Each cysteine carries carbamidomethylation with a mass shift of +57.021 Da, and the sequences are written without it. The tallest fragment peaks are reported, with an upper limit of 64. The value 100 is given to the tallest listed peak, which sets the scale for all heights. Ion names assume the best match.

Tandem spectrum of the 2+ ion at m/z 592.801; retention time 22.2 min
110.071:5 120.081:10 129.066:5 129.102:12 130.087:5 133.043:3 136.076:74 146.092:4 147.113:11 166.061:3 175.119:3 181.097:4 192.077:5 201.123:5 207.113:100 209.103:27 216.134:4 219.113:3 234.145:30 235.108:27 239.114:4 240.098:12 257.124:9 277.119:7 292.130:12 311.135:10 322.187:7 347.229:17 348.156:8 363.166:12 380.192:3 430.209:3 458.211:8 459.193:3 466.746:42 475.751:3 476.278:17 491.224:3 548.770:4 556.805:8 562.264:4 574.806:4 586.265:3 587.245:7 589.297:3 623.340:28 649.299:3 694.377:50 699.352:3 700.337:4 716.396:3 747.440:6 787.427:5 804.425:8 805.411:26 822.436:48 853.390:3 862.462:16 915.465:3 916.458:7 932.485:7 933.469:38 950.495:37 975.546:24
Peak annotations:
147.113  y1 +K
234.145  y2 +S
347.229  y3 +I
623.340  y5 +FE
694.377  y6 +A
822.436  y7 +Q
950.495  y8 +Q
475.751  y8(2+)
235.108  b2 +AY
363.166  b3 +Q
491.224  b4 +Q
562.264  b5 +A
129.102  y1-18
130.087  y1-17
216.134  y2-18
804.425  y7-18
805.411  y7-17
932.485  y8-18
933.469  y8-17
466.746  y8-18(2+)
548.770  y9-17(2+)
207.113  a2
201.123  internal IS
219.113  internal AF
257.124  internal QQ
277.119  internal FE
292.130  internal YQ
348.156  internal AFE
120.081  F immonium
136.076  Y immonium
Candidate: AYQQAFEISK, 99%
Elemental formula: C54H81N13O17 | Explained intensity: 74% | Order taken from the database: A1-Y2, F6-E7

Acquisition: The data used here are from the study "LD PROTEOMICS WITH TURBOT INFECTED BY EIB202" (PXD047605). The sample was sourced from Scophthalmus maximus. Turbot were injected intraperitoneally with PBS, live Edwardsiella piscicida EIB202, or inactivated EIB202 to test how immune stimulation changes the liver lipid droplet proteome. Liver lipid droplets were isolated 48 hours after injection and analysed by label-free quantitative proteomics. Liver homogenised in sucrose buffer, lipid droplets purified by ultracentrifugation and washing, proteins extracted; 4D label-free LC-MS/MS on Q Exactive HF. Recorded for this sample: material: liver lipid droplets; time: 48 hours post-injection; treatment: PBS injection (control). The digesting enzyme was trypsin. The spectra come from Q Exactive HF, and fragmentation was by HCD.